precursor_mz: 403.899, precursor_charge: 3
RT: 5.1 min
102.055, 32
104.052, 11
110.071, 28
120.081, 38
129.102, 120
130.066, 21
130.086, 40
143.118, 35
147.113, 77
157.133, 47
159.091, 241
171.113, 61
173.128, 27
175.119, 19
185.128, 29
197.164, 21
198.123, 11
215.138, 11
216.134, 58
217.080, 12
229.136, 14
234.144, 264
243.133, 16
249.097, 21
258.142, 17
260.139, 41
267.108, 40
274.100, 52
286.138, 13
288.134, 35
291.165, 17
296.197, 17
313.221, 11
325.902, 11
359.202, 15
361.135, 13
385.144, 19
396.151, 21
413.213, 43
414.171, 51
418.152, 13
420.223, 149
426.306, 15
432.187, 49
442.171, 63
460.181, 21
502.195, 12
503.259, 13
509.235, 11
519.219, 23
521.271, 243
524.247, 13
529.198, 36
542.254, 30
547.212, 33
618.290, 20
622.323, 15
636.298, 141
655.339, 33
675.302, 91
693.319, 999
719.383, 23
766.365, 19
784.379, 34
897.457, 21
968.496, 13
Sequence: KLALELEHEK
Posterior probability: 90%
Elemental formula: C54H92N14O17 | Backbone bonds with an ion: 7 of 9 | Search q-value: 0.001 | Order not fixed by the main ion series: K1-L2, H8-E9
Interpreted peaks: 102.055 imm(E); 110.071 imm(H); 129.102 y1-H2O; 130.066 y2-NH3++; 130.086 y1-NH3; 147.113 y1; 258.142 y2-H2O; 296.197 b3-NH3; 313.221 b3; 413.213 y3; 426.306 b4; 524.247 y4-H2O; 542.254 y4; 655.339 y5; 766.365 y6-H2O; 784.379 y6; 897.457 y7; 968.496 y8

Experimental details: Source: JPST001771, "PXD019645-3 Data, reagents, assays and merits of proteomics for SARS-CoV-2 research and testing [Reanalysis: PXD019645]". Sample conditions: material: cells. Proteolytic enzyme: trypsin. Instrument of acquisition: Orbitrap Fusion Lumos.